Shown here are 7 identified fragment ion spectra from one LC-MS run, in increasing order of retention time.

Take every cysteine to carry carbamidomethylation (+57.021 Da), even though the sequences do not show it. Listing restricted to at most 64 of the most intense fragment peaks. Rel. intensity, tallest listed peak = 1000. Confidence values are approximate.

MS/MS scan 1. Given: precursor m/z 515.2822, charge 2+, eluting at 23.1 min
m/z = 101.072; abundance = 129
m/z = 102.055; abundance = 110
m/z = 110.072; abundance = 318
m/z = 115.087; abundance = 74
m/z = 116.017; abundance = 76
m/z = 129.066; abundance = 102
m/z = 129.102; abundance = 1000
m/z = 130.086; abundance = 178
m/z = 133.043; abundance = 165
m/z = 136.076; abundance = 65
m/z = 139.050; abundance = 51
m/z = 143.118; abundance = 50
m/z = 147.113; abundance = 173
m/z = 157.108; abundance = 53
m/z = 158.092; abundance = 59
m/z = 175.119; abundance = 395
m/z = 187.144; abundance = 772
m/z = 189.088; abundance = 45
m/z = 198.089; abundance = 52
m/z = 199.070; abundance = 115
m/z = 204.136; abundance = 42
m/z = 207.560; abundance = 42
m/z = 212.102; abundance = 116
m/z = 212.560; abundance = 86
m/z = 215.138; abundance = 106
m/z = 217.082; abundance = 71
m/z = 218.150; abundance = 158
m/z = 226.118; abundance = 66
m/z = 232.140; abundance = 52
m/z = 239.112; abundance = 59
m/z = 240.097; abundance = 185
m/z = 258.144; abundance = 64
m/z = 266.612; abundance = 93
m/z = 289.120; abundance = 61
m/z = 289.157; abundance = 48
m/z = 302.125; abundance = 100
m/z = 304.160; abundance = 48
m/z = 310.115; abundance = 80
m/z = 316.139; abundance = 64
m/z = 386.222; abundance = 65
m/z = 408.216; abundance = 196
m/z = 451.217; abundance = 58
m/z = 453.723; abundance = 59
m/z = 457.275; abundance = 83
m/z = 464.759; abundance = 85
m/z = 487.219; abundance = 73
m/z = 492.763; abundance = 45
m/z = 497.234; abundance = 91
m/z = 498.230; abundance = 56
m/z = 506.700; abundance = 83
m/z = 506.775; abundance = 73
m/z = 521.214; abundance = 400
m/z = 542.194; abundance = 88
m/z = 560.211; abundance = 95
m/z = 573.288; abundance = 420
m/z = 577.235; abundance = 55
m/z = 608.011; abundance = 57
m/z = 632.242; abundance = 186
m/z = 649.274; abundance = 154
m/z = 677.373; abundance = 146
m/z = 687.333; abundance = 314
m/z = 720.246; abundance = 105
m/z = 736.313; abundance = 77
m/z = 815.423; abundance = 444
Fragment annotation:
ion	m/z
immonium E	102.055
y1-18	129.102
y1-17	130.086
y1	147.113
a2	187.144
b2	215.138
y2	218.150
y7^2	408.216
b4	457.275
y8^2	464.759
y5	573.288
y6	687.333
y7	815.423
Match: TIKNPEEAK (99%)
Modifications: none; Calculated mass: 1028.5502 Da; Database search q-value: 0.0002

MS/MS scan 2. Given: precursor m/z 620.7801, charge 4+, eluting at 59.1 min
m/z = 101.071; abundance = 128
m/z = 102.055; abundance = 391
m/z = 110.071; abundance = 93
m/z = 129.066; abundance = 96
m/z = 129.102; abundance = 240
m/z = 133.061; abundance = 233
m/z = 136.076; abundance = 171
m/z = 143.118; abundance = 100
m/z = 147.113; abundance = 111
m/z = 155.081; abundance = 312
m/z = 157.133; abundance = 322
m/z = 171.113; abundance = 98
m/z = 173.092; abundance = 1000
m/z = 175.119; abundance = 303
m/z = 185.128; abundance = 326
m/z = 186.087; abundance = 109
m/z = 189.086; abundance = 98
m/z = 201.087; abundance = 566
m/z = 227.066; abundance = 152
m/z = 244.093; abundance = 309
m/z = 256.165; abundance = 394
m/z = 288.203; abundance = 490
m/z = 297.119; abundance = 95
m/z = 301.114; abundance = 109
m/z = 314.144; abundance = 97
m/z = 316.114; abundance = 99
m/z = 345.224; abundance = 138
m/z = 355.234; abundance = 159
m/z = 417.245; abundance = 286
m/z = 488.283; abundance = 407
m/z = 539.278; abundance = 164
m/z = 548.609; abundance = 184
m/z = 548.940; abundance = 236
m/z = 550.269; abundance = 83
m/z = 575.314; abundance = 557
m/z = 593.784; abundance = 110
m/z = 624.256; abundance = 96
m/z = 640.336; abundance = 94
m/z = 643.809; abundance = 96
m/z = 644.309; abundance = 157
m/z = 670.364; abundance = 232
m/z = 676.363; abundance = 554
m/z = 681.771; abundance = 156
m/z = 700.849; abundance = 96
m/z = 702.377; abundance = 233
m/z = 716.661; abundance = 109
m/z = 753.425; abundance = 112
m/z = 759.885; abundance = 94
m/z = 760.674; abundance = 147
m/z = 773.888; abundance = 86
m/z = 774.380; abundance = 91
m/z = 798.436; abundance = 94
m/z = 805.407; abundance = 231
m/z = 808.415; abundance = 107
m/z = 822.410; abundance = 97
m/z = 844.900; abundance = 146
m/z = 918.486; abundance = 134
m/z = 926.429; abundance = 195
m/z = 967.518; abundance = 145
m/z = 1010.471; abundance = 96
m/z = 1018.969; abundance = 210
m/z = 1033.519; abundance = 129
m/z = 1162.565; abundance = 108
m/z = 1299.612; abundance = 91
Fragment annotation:
ion	m/z
immonium Q	101.071
immonium E	102.055
immonium H	110.071
immonium Y	136.076
a2	173.092
y1	175.119
int QG	186.087
int TS	189.086
b2	201.087
int DQ	244.093
y2	288.203
int DQG	301.114
int QGQ	314.144
b3	316.114
y3	417.245
y4	488.283
y5	575.314
y6	676.363
y19^3	760.674
y7	805.407
y14^2	844.900
y8	918.486
y15^2	926.429
y17^2	1018.969
y9	1033.519
y10	1162.565
y11	1299.612
Match: AEDQGQYTCKHEDLETSAELR (99%)
Modifications: only the fixed ones; Calculated mass: 2479.0921 Da; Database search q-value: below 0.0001

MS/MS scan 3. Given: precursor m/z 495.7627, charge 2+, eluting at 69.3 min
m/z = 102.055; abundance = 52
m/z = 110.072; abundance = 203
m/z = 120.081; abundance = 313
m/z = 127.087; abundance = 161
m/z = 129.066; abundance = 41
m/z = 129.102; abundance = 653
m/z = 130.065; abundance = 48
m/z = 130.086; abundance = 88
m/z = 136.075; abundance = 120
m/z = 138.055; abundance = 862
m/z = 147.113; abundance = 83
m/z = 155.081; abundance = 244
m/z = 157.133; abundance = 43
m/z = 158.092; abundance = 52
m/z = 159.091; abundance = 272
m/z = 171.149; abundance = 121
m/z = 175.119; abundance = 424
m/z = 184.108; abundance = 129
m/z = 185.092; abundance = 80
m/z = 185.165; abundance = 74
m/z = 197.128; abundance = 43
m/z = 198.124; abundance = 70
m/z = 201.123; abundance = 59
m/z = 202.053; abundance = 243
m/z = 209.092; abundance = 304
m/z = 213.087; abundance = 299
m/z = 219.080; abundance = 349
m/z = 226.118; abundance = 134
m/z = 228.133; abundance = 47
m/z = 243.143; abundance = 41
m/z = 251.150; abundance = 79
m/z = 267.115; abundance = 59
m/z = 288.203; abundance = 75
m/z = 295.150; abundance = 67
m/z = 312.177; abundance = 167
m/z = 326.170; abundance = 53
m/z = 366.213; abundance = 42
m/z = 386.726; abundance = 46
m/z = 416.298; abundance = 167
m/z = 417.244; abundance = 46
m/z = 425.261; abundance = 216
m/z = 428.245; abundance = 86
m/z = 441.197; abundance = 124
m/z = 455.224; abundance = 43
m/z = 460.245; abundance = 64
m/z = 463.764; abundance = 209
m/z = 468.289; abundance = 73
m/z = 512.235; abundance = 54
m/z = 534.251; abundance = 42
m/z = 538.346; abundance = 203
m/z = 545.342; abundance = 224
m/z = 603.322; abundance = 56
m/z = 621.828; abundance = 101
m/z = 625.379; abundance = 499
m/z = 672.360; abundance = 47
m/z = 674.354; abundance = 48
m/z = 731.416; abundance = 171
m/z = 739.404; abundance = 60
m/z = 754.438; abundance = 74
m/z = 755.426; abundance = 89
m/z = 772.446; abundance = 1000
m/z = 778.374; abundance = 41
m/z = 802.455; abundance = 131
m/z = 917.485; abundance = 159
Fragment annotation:
ion	m/z
immonium H	110.072
immonium F	120.081
b2-64	155.081
y1-17	158.092
y1	175.119
b2	219.080
y2-17	295.150
y2	312.177
y6^2	386.726
y3	425.261
y7-64^2	428.245
y7^2	460.245
precursor-64^2	463.764
y4	538.346
y5	625.379
y6-18	754.438
y6-17	755.426
y6	772.446
Match: AM[Oxidation]FSLLHR (99%)
Modifications: oxidation on M2; Calculated mass: 989.5117 Da; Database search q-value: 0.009

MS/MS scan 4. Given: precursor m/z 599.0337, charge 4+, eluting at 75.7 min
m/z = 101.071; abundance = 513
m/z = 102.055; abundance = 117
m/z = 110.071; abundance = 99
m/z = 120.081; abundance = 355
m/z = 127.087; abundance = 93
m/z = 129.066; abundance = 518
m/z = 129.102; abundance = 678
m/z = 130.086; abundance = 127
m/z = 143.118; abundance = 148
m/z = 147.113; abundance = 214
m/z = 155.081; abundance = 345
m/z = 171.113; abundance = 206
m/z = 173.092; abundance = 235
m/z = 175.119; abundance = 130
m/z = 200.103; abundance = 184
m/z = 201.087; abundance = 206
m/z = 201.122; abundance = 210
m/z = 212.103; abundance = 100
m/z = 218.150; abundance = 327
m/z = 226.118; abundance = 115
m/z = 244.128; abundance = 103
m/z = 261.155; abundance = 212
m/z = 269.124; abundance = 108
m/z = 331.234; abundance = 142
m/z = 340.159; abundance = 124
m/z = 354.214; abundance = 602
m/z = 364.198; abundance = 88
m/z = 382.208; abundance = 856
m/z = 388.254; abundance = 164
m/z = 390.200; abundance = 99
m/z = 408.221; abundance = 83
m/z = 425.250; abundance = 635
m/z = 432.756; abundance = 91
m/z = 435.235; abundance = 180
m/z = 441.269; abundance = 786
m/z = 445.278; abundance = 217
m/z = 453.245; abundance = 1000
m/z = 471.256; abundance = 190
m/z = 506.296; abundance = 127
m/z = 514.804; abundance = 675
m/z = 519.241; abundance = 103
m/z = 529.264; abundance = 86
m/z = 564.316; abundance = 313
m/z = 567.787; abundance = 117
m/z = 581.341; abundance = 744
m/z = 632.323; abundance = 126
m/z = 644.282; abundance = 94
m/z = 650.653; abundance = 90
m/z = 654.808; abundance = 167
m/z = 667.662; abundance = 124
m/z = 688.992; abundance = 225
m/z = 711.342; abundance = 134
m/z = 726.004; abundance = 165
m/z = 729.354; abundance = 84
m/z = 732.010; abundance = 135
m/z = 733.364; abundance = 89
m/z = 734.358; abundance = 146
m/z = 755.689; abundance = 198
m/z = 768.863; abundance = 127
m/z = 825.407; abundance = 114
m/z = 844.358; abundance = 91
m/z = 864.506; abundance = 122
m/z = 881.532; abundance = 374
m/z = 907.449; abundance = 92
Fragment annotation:
ion	m/z
a2	101.071
immonium E	102.055
b2	129.066
y1-18	129.102
y1-17	130.086
y1	147.113
b3	200.103
y2-17	244.128
y2	261.155
y3	390.200
y4	519.241
y5	632.323
y17^3	650.653
y11^2	654.808
y18^3	688.992
y19^3	732.010
y20^3	755.689
y13^2	768.863
y14^2	825.407
y7	907.449
Match: GAAEDGDKLDIGNTEM[Oxidation]KLEENK (99%)
Modifications: oxidation on M16; Calculated mass: 2392.1064 Da; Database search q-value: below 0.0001

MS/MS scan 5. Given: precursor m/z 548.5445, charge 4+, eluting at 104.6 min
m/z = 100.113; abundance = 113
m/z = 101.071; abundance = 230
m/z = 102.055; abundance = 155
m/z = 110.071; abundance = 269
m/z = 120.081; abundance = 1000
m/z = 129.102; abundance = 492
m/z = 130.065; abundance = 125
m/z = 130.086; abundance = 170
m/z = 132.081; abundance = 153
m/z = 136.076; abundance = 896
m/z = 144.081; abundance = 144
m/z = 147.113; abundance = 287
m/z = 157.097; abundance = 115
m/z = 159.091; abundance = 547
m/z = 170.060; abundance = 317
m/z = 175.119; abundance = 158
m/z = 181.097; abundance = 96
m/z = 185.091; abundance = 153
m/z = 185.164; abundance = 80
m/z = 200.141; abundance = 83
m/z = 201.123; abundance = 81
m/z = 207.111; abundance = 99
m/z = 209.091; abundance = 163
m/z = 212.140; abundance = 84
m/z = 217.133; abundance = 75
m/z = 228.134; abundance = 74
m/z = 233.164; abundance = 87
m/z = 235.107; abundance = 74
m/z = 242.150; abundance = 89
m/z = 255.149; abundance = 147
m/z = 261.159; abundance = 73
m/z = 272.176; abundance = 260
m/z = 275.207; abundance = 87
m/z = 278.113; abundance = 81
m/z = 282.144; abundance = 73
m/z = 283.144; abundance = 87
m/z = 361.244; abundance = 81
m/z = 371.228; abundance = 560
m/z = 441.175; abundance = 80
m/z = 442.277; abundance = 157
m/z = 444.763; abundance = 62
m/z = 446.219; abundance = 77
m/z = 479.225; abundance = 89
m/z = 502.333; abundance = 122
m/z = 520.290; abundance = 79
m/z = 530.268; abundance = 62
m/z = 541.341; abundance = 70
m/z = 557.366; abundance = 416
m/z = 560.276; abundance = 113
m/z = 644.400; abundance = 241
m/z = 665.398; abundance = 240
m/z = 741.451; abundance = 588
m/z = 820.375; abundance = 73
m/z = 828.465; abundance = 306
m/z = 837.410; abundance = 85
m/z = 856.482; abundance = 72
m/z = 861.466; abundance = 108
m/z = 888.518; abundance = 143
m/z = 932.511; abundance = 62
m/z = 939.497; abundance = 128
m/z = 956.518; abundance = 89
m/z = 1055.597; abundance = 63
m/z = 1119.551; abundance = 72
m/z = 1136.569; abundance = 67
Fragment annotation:
ion	m/z
immonium Q	101.071
immonium E	102.055
immonium H	110.071
y1-18	129.102
y1-17	130.086
immonium Y	136.076
y1	147.113
immonium W	159.091
a2	272.176
y2	275.207
int YYN	441.175
b7-17^2	446.219
y4	502.333
b9-17^2	560.276
y5	665.398
y6	828.465
y7-17	939.497
y7	956.518
y8	1055.597
b9-17	1119.551
b9	1136.569
Match: WLQLTHEVEVQYYNIKK (90%)
Modifications: none; Calculated mass: 2190.1473 Da; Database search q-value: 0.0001

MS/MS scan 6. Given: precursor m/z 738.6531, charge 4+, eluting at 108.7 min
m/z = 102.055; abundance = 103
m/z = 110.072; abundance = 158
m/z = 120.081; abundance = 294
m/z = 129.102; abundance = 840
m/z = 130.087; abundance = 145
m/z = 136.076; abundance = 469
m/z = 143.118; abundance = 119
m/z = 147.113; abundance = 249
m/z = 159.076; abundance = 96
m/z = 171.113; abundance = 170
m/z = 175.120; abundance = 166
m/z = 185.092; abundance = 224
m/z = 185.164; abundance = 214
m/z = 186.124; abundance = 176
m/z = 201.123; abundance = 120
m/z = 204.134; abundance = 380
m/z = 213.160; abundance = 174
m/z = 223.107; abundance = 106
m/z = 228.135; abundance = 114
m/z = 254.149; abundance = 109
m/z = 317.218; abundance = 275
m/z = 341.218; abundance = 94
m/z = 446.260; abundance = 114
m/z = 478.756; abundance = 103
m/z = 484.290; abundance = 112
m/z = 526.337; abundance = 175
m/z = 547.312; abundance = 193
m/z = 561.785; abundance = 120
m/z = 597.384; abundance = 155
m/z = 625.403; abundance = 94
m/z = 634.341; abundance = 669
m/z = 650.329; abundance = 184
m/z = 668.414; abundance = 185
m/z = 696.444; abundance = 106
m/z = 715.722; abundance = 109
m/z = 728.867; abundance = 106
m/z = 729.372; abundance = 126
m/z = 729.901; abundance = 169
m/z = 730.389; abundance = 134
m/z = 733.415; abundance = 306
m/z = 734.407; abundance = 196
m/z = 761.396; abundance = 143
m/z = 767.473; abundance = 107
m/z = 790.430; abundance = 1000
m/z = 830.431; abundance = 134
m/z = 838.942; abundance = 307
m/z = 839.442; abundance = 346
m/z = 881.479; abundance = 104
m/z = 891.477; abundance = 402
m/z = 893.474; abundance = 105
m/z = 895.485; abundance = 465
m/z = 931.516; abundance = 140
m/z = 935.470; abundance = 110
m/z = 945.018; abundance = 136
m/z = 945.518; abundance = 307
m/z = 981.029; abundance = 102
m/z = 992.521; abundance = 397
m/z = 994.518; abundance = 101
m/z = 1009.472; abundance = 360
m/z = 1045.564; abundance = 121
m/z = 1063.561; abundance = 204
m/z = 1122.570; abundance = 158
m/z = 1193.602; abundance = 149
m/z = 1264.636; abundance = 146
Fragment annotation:
ion	m/z
immonium E	102.055
immonium F	120.081
y1-18	129.102
y1-17	130.087
int AV-28	143.118
y1	147.113
int GT	159.076
int AV	171.113
int IV-28	185.164
y2-18	186.124
y2	204.134
int IV	213.160
int NI	228.135
y3	317.218
int AVGI	341.218
y4	446.260
y5	547.312
b10^2	561.785
y6	634.341
b5	650.329
b7-64	730.389
y7	733.415
y8	790.430
b17-17^2	830.431
b17^2	838.942
b17^2 M+1	839.442
y9	891.477
b18^2	895.485
b19^2	945.018
y10	992.521
b9	1009.472
y11	1063.561
b10	1122.570
b11	1193.602
b12	1264.636
Match: KNM[Oxidation]LFSGTNIAAGKAVGIVATTGVSTEIGK (99%)
Modifications: oxidation on M3; Calculated mass: 2950.5798 Da; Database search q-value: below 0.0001

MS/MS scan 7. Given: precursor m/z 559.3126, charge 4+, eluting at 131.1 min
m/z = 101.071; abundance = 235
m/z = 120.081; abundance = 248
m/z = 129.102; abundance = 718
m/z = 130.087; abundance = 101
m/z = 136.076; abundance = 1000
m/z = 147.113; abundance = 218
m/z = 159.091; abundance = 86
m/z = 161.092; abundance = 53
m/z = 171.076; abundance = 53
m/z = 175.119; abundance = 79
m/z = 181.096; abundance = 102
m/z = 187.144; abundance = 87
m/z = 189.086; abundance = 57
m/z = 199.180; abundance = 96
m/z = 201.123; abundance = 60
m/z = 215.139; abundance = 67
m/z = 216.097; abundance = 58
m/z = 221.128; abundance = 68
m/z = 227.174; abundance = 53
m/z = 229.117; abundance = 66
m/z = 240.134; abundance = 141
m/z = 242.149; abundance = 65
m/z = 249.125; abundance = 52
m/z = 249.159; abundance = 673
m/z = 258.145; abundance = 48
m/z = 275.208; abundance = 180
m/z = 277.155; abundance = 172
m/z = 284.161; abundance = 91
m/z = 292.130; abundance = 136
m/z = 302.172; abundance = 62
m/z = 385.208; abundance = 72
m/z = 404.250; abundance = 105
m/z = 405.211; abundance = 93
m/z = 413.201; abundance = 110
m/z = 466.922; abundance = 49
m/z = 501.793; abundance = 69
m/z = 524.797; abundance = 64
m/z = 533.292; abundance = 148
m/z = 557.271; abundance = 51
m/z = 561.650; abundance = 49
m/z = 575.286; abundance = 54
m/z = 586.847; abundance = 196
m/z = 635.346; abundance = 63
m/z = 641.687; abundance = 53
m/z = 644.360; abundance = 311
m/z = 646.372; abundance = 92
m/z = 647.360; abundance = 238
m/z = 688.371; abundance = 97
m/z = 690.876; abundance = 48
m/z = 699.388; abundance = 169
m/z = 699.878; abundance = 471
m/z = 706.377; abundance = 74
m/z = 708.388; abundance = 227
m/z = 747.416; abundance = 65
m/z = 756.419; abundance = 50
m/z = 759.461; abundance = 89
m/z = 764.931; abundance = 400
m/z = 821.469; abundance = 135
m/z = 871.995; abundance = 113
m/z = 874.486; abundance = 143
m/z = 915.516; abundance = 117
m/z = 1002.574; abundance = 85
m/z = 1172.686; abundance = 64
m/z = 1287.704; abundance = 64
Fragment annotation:
ion	m/z
immonium Q	101.071
y1-18	129.102
y1-17	130.087
immonium Y	136.076
y1	147.113
int ST-28	161.092
int ST-18	171.076
int TL-28	187.144
int ST	189.086
int LL-28	199.180
int DL-28	201.123
int TL	215.139
int QS	216.097
int LL	227.174
int DL	229.117
int LQ	242.149
a2	249.159
y4-18^2	258.145
y2	275.208
b2	277.155
int STL-18	284.161
int YQ	292.130
int STL	302.172
y3	404.250
b3	405.211
y8^2	501.793
y4	533.292
b5-18	575.286
y10^2	586.847
y11^2	644.360
y5	646.372
b6-18	688.371
y12-18^2	699.388
y12-17^2	699.878
b6	706.377
y12^2	708.388
y13-17^2	756.419
y6	759.461
y13^2	764.931
y14^2	821.469
y15^2	871.995
y7	874.486
y16^2	915.516
y8	1002.574
y10	1172.686
y11	1287.704
Match: LYQSTLLQDGLKDLLEEKK (99%)
Modifications: none; Calculated mass: 2233.2206 Da; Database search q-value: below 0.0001

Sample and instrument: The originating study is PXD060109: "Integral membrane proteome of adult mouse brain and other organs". The sample was obtained from Mus musculus. For digestion, trypsin was used.